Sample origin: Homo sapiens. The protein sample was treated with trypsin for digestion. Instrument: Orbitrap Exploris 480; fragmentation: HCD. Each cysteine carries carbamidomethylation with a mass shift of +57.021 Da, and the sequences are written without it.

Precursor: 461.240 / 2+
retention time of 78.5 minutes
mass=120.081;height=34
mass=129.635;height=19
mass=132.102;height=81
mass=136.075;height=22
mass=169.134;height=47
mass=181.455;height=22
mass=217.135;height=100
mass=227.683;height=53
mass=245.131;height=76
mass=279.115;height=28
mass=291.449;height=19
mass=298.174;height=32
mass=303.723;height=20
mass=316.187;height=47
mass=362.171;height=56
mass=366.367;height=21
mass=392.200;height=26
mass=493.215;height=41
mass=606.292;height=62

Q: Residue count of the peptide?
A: Number of residues: 8.

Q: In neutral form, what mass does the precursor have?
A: 920.465 Da; that is (m/z − 1.00728) times 2.

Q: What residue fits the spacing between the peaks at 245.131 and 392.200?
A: Spacing 147.069 -> phenylalanine (F), residue mass 147.068.

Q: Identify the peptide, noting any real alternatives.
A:
- IMFVDPSL	0.95

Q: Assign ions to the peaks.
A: 120.081 -> F immonium; 132.102 -> y1; 217.135 -> a2; 245.131 -> b2; 279.115 -> internal-MF; 298.174 -> y3-H2O; 316.187 -> y3; 362.171 -> internal-FVD; 392.200 -> b3; 606.292 -> b5

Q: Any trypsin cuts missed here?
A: Missed cleavages: none.